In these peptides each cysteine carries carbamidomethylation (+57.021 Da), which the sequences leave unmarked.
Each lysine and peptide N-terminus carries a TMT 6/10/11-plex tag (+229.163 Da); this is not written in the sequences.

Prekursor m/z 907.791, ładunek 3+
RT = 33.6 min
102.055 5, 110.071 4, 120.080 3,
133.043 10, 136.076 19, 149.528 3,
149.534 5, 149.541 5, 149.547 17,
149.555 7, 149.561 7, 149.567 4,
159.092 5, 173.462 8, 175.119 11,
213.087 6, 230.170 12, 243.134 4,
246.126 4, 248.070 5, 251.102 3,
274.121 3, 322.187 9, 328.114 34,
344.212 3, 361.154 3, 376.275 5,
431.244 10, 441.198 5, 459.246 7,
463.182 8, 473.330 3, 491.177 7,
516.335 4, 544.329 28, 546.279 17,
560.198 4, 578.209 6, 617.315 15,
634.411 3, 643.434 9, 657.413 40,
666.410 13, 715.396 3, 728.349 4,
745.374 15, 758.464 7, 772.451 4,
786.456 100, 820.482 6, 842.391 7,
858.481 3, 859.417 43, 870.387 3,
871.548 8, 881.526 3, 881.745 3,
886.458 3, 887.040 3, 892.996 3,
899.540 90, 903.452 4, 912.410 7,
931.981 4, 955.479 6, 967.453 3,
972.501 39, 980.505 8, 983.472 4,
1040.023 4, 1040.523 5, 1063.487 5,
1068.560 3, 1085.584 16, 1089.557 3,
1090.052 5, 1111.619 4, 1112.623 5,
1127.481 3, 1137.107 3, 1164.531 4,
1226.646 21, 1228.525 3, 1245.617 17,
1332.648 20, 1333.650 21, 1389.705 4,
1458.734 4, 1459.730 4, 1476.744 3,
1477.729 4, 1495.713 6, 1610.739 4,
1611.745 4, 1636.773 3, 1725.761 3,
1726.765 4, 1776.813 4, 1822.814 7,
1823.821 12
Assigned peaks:
102.055 → immonium E
110.071 → immonium H
120.080 → immonium F
133.043 → immonium C(cam)
136.076 → immonium Y
175.119 → y1
213.087 → internal PD
230.170 → tag ion
243.134 → internal IE
246.126 → internal CL-CO
248.070 → internal SC
251.102 → internal YS
274.121 → internal CL
322.187 → y2
328.114 → internal PDD
344.212 → b1
361.154 → internal SCL
431.244 → b2
441.198 → internal LPDD
459.246 → y3
491.177 → internal PDDY
516.335 → a3
544.329 → b3
546.279 → y4
578.209 → internal PDDYS
617.315 → y5
657.413 → b4
728.349 → y6-NH3
745.374 → y6
758.464 → a5
786.456 → b5
842.391 → y7-NH3
859.417 → y7
871.548 → a6
881.526 → b6-H2O
899.540 → b6
955.479 → y8-NH3
972.501 → y8
1068.560 → y9-NH3
1085.584 → y9
1111.619 → b8
1112.623 → b8 isotope
1226.646 → b9
1245.617 → y10
1332.648 → y11
1333.650 → y11 isotope
1389.705 → b10
1458.734 → b11-H2O
1459.730 → b11-H2O isotope
1476.744 → b11
1495.713 → y12
1610.739 → y13
1611.745 → y13 isotope
1636.773 → b12
1725.761 → y14
1726.765 → y14 isotope
1822.814 → y15
1823.821 → y15 isotope
Best hit: NSLIELPDDYSCLLNQASHFR
Probability correct: 0.99
Modified residues: only the fixed ones
Formula: C116[13C]4H186N31[15N]O38S
Calculated monoisotopic mass: 2720.3431 Da
Protein: E3 ubiquitin-protein ligase UBR1 (UBR1, Q8IWV7)
Protein positions: 1592-1612
Neutral mass: 2720.351 Da
Order not shown by the fragments: none

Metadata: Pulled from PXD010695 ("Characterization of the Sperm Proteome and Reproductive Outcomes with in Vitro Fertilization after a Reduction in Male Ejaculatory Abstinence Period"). Source organism: Homo sapiens. Sample conditions: material: sperm from semen; clinical group: normal. Enzyme: trypsin. Precursors were fragmented using HCD; instrument: Orbitrap Fusion.